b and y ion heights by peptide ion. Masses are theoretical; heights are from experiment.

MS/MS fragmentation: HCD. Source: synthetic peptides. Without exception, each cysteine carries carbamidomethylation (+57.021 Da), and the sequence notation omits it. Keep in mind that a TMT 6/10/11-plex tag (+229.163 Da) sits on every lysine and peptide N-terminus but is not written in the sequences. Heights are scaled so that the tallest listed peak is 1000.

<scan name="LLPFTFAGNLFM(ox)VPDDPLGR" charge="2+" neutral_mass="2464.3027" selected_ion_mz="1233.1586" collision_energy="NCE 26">
<peaks>
  <Peak mz="442.277" intensity="1000" assignment="y4"/>
  <Peak mz="456.338" intensity="710" assignment="b2"/>
  <Peak mz="343.254" intensity="290" assignment="b1"/>
  <Peak mz="557.304" intensity="210" assignment="y5"/>
  <Peak mz="769.384" intensity="170" assignment="y7"/>
  <Peak mz="1019.613" intensity="60" assignment="b7"/>
  <Peak mz="801.507" intensity="50" assignment="b5"/>
  <Peak mz="700.460" intensity="40" assignment="b4"/>
  <Peak mz="948.576" intensity="40" assignment="b6"/>
  <Peak mz="1005.493" intensity="40" assignment="y18^2"/>
  <Peak mz="175.119" intensity="30" assignment="y1"/>
  <Peak mz="868.452" intensity="30" assignment="y8"/>
  <Peak mz="1190.677" intensity="30" assignment="b9"/>
  <Peak mz="1303.761" intensity="30" assignment="b10"/>
  <Peak mz="232.140" intensity="20" assignment="y2"/>
  <Peak mz="1015.488" intensity="20" assignment="y9"/>
  <Peak mz="1062.035" intensity="20" assignment="y19^2"/>
  <Peak mz="1162.556" intensity="20" assignment="y10"/>
  <Peak mz="1446.705" intensity="20" assignment="y13"/>
  <Peak mz="1450.830" intensity="20" assignment="b11"/>
  <Peak mz="1517.742" intensity="20" assignment="y14"/>
  <Peak mz="1696.933" intensity="20" assignment="b13"/>
  <Peak mz="553.391" intensity="10" assignment="b3"/>
  <Peak mz="1076.634" intensity="10" assignment="b8"/>
  <Peak mz="1597.865" intensity="10" assignment="b12"/>
</peaks>
</scan>

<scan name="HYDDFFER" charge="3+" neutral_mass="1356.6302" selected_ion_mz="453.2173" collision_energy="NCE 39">
<peaks>
  <Peak mz="367.229" intensity="1000" assignment="b1"/>
  <Peak mz="175.119" intensity="380" assignment="y1"/>
  <Peak mz="451.230" intensity="370" assignment="y3"/>
  <Peak mz="323.163" intensity="330" assignment="b3^2"/>
  <Peak mz="598.298" intensity="290" assignment="y4"/>
  <Peak mz="760.346" intensity="200" assignment="b4"/>
  <Peak mz="713.325" intensity="190" assignment="y5"/>
  <Peak mz="380.677" intensity="180" assignment="b4^2"/>
  <Peak mz="304.162" intensity="170" assignment="y2"/>
  <Peak mz="184.118" intensity="130" assignment="b1^2"/>
  <Peak mz="828.352" intensity="130" assignment="y6"/>
  <Peak mz="645.319" intensity="100" assignment="b3"/>
  <Peak mz="530.292" intensity="50" assignment="b2"/>
  <Peak mz="226.119" intensity="30" assignment="y3^2"/>
  <Peak mz="265.650" intensity="20" assignment="b2^2"/>
  <Peak mz="454.211" intensity="10" assignment="b5^2"/>
  <Peak mz="907.415" intensity="10" assignment="b5"/>
  <Peak mz="991.416" intensity="10" assignment="y7"/>
</peaks>
</scan>

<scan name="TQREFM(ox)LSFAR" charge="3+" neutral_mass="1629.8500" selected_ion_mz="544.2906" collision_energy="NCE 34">
<peaks>
  <Peak mz="175.119" intensity="1000" assignment="y1"/>
  <Peak mz="480.257" intensity="667" assignment="y4"/>
  <Peak mz="593.341" intensity="667" assignment="y5"/>
  <Peak mz="308.192" intensity="333" assignment="b3^2"/>
  <Peak mz="372.714" intensity="333" assignment="b4^2"/>
  <Peak mz="393.224" intensity="333" assignment="y3"/>
  <Peak mz="619.824" intensity="333" assignment="b8^2"/>
  <Peak mz="693.358" intensity="333" assignment="b9^2"/>
  <Peak mz="728.876" intensity="333" assignment="b10^2"/>
  <Peak mz="459.276" intensity="167" assignment="b2"/>
  <Peak mz="519.766" intensity="167" assignment="b6^2"/>
</peaks>
</scan>

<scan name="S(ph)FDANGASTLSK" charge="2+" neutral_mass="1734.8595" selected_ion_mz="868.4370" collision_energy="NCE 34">
<peaks>
  <Peak mz="376.276" intensity="1000" assignment="y1"/>
  <Peak mz="463.308" intensity="710" assignment="y2"/>
  <Peak mz="1077.610" intensity="410" assignment="y9"/>
  <Peak mz="892.530" intensity="350" assignment="y7"/>
  <Peak mz="576.392" intensity="330" assignment="y3"/>
  <Peak mz="397.169" intensity="310" assignment="b1"/>
  <Peak mz="659.264" intensity="300" assignment="b3"/>
  <Peak mz="677.440" intensity="270" assignment="y4"/>
  <Peak mz="1006.573" intensity="200" assignment="y8"/>
  <Peak mz="1192.637" intensity="150" assignment="y10"/>
  <Peak mz="835.509" intensity="130" assignment="y6"/>
  <Peak mz="418.258" intensity="100" assignment="y6^2"/>
  <Peak mz="1339.706" intensity="100" assignment="y11"/>
  <Peak mz="730.301" intensity="60" assignment="b4"/>
  <Peak mz="844.344" intensity="50" assignment="b5"/>
</peaks>
</scan>

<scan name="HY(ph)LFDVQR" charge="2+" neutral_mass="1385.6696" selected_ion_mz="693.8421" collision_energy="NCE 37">
<peaks>
  <Peak mz="402.246" intensity="1000" assignment="y3"/>
  <Peak mz="985.438" intensity="610" assignment="b5"/>
  <Peak mz="175.119" intensity="530" assignment="y1"/>
  <Peak mz="493.223" intensity="460" assignment="b5^2"/>
  <Peak mz="367.229" intensity="280" assignment="b1"/>
  <Peak mz="610.259" intensity="190" assignment="b2"/>
  <Peak mz="1020.455" intensity="180" assignment="y7"/>
  <Peak mz="723.343" intensity="170" assignment="b3"/>
  <Peak mz="303.178" intensity="120" assignment="y2"/>
  <Peak mz="870.411" intensity="120" assignment="b4"/>
  <Peak mz="1084.507" intensity="110" assignment="b6"/>
  <Peak mz="777.425" intensity="100" assignment="y6"/>
  <Peak mz="1212.565" intensity="100" assignment="b7"/>
  <Peak mz="517.273" intensity="80" assignment="y4"/>
  <Peak mz="664.341" intensity="80" assignment="y5"/>
  <Peak mz="435.709" intensity="40" assignment="b4^2"/>
  <Peak mz="542.757" intensity="20" assignment="b6^2"/>
</peaks>
</scan>